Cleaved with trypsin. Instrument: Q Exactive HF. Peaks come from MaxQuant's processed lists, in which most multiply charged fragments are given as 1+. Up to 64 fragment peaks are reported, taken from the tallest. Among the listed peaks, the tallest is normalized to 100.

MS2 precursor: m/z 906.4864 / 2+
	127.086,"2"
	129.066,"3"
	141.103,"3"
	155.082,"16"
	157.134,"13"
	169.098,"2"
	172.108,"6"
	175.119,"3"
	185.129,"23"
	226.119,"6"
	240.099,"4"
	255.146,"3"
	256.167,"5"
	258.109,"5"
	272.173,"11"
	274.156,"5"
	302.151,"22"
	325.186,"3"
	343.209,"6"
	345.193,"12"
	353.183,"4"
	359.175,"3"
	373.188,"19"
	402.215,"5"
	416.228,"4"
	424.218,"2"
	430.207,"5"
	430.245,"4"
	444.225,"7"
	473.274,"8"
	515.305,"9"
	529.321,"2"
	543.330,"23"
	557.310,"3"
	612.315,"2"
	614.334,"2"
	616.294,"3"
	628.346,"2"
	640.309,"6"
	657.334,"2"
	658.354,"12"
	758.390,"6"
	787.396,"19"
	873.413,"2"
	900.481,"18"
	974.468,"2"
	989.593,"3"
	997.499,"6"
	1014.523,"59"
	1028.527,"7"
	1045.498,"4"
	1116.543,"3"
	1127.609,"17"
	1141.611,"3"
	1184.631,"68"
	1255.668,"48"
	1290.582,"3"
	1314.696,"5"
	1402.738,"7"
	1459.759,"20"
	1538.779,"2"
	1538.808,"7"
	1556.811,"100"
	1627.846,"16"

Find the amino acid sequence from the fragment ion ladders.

The neutral mass calculated from the precursor m/z 906.4864 and charge 2+ is 1810.958 Da.

y ladder as read from the C-terminus, with water plus a proton (19.018) as the base:
y1 175.119: +156.101 = R
y2 272.173: +97.054 = P
y3 343.209: +71.036 = A
y4 430.245: +87.036 = S
y5 543.330: +113.085 = L/I
y6 658.354: +115.024 = D
y7 787.396: +129.042 = E
y8 900.481: +113.085 = L/I
y9 1014.523: +114.042 = N
y10 1127.609: +113.086 = L/I
y11 1184.631: +57.022 = G
y12 1255.668: +71.037 = A
y13 1402.738: +147.070 = F
y14 1459.759: +57.021 = G
y15 1556.811: +97.052 = P
y16 1627.846: +71.035 = A
MH+ - last y ion: 184.12 = a gap that fits A + L/I (order open)

Beginning at a proton (1.007), read the b ions from the N-terminus:
b2 185.129: +184.122 = a gap that fits A + L/I (order open)
b3 256.167: +71.038 = A
b ion 557.310: +301.143 = an open gap
b ion 628.346: +71.036 = A

Reading, N- to C-terminus: <184.122>APGFAGLNLEDLSAPR (unresolved stretches are given as masses). Leu and Ile weigh the same, so both are written L.

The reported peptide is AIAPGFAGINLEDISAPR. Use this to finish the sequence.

184.122 = AI (calculated 184.121)
The whole peptide comes to 1810.958 Da, against 1810.958 measured.

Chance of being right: 0.99
Interpreted peaks: internal-PG-CO = 127.086 | internal-AG = 129.066 | internal-AP-CO = 141.103 | internal-PG = 155.082 | a2 = 157.134 | internal-AP = 169.098 | y1 = 175.119 | b2 = 185.129 | internal-APG = 226.119 | y2-NH3 = 255.146 | b3 = 256.167 | y2 = 272.173 | internal-PGF = 302.151 | y3 = 343.209 | internal-APGF = 373.188 | internal-PGFAG = 430.207 | y4 = 430.245 | y5 = 543.330 | b6 = 557.310 | b7 = 628.346 | y6 = 658.354 | y7 = 787.396 | y8 = 900.481 | y9-NH3 = 997.499 | y9 = 1014.523 | y10 = 1127.609 | y11 = 1184.631 | y12 = 1255.668 | y13 = 1402.738 | y14 = 1459.759 | y15-H2O = 1538.808 | y15 = 1556.811 | y16 = 1627.846